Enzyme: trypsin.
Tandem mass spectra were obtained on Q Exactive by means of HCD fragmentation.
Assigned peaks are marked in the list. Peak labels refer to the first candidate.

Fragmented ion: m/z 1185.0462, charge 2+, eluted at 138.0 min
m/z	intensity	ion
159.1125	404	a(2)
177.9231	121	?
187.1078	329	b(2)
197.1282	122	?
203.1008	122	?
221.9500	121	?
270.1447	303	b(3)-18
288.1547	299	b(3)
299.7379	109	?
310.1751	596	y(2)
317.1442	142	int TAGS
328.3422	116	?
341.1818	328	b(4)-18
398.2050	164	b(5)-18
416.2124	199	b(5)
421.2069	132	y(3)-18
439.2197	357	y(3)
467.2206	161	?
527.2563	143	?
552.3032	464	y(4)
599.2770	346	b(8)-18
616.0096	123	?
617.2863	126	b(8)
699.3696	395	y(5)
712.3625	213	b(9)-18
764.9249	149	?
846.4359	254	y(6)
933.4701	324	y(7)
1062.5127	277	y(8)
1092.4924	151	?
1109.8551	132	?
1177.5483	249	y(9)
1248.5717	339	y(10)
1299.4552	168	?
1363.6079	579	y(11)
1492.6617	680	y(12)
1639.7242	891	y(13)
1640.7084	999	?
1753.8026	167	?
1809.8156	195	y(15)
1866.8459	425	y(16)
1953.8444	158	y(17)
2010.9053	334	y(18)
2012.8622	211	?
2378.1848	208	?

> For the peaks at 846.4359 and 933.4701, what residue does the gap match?
The residue mass of serine (S) is 87.0320, which matches the gap of 87.0342.

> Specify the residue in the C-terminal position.
The residue is lysine (K).

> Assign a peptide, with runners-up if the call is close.
SVTAGSGGLFEDADESFFLEYK (confidence 99%)

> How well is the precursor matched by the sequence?
Calculated m/z 1185.0446 implies an error of +1.3 ppm.

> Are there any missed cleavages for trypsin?
None present.